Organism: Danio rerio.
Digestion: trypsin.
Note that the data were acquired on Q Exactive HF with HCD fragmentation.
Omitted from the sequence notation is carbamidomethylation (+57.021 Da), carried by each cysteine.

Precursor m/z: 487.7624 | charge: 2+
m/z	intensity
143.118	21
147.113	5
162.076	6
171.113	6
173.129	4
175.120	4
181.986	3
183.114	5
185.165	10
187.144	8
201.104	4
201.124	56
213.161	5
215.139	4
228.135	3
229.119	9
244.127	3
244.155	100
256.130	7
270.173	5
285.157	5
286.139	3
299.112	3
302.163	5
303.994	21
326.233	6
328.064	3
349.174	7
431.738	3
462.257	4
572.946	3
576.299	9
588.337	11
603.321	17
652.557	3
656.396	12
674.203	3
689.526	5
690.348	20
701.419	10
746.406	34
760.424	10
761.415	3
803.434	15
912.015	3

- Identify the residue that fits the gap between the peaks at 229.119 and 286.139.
  The match is glycine (G): gap 57.020, residue mass 57.021.

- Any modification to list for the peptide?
  No, none to report.

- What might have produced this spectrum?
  {"DLGINLSDK": "99%"}

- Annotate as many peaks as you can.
    147.11 y1
  349.17 y3
  462.26 y4
  576.30 y5
  746.41 y7
  229.12 b2
  286.14 b3
  244.13 y2-H2O
  201.12 a2
  285.16 int GIN

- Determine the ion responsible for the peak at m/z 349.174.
  m/z 349.174 = y3; the last 3 residues (SDK), charge 1+.

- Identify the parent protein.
  Mitochondrial adenyl nucleotide antiporter SLC25A24 (slc25a24, Q66L49), residues 118 to 126.